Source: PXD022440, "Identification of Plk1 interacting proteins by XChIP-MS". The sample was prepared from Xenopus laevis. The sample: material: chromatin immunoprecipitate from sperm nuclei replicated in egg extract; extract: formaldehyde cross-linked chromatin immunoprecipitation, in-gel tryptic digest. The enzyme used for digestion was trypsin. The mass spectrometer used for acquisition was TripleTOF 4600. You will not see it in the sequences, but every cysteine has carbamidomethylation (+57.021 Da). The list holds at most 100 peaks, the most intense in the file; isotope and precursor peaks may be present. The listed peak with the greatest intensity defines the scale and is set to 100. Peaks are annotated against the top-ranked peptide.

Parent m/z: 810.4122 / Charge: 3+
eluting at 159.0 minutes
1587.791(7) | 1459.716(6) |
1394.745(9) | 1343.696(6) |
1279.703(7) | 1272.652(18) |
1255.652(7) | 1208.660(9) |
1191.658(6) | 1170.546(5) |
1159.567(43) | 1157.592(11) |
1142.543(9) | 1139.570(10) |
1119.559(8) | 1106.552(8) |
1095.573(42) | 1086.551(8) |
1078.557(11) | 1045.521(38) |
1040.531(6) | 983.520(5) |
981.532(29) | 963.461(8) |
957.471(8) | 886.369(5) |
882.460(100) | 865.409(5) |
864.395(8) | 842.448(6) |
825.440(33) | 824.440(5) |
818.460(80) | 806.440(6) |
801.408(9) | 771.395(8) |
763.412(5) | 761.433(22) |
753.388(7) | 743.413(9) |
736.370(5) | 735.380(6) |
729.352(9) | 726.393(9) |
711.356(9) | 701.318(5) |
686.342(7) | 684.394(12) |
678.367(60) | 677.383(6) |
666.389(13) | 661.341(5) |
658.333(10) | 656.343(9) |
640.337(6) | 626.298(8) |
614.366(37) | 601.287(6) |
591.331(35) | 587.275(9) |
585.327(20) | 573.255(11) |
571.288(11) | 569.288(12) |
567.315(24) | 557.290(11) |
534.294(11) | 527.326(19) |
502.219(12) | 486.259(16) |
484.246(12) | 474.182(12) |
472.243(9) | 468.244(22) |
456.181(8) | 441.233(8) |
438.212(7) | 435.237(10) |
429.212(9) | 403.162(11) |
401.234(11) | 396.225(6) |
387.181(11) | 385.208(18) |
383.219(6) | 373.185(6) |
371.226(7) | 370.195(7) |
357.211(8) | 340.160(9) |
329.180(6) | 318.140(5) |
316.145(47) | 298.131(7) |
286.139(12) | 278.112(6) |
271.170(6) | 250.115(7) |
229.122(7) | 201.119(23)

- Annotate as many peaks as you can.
  435.237 is y3, 591.331 is y5, 678.367 is y6, 825.440 is y7, 882.460 is y8, 1045.521 is y9, 1159.567 is y10, 1272.652 is y11, 1343.696 is y12, 316.145 is b3, 486.259 is b5, 585.327 is b6, 684.394 is b7, 1086.551 is b11, 1157.592 is b12, 614.366 is y6-CH4SO, 661.341 is y6-NH3, 761.433 is y7-CH4SO, 818.460 is y8-CH4SO, 1095.573 is y10-CH4SO, 1142.543 is y10-NH3, 571.288 is y10-H2O++, 864.395 is y16-H2O++, 963.461 is y18-H2O++, 1106.552 is y21-NH3++, 468.244 is b5-H2O, 567.315 is b6-H2O, 666.389 is b7-H2O, 824.440 is b9-H2O, 1139.570 is b12-H2O, 1587.791 is b16-NH3, 229.122 is internal DI, 286.139 is internal DIG

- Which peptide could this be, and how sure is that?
  TVDIGVVSAEDALNYGFSGVM[+15.9949]LR, probability 99%

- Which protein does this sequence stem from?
  NADH dehydrogenase [ubiquinone] iron-sulfur protein 2, mitochondrial (ndufs2.S, Q32NR8), residues 268 to 290; the same sequence is also encoded elsewhere (other genes: 1).

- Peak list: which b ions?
  b3, b5, b6, b7, b11 and b12.

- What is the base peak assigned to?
  That's y8 at m/z 882.460, in other words the last 8 residues (GFSGVMLR), charge 1+.

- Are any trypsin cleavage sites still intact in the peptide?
  Missed cleavages: none.